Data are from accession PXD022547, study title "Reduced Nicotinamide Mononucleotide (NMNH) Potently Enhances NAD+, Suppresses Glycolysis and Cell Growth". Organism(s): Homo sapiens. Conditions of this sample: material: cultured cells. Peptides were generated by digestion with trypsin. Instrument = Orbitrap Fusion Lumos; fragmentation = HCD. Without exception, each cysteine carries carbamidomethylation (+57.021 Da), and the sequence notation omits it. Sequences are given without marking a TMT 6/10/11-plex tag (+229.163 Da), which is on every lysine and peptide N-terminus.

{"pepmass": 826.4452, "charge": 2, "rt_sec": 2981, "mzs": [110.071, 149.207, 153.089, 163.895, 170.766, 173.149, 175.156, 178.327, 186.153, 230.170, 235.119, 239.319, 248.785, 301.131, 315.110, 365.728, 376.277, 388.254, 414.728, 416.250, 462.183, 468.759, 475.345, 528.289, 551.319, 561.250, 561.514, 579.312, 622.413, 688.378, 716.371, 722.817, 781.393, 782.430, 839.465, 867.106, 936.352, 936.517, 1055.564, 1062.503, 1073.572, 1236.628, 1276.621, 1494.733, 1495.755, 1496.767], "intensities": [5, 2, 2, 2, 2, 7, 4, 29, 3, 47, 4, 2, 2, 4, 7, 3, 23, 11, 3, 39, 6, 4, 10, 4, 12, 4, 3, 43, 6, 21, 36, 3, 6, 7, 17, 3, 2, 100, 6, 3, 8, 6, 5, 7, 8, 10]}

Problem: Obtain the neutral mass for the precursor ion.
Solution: The m/z less the proton mass (1.00728), all multiplied by 2, is 1650.876 Da.

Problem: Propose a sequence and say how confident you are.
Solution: {"WYHPGCFVK": "99%"}

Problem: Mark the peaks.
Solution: 110.071 Imm-H, 230.170 tag ion, 235.119 internal HP, 301.131 internal YH, 315.110 internal PGC, 376.277 y1+, 388.254 a1+, 416.250 b1+, 462.183 internal PGCF, 468.759 y6++, 475.345 y2+, 551.319 a2+, 561.250 internal PGCFV, 579.312 b2+, 622.413 y3+, 688.378 a3+, 716.371 b3+, 839.465 y5+, 936.517 y6+, 1073.572 y7+, 1236.628 y8+, 1276.621 b8+

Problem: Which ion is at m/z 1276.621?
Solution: The annotation at m/z 1276.621 is b8+, which stands for the first 8 residues (WYHPGCFV), charge 1+.

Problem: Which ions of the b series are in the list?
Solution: b1, b2, b3 and b8.

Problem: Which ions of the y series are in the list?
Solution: y1, y2, y3, y5, y6, y7 and y8.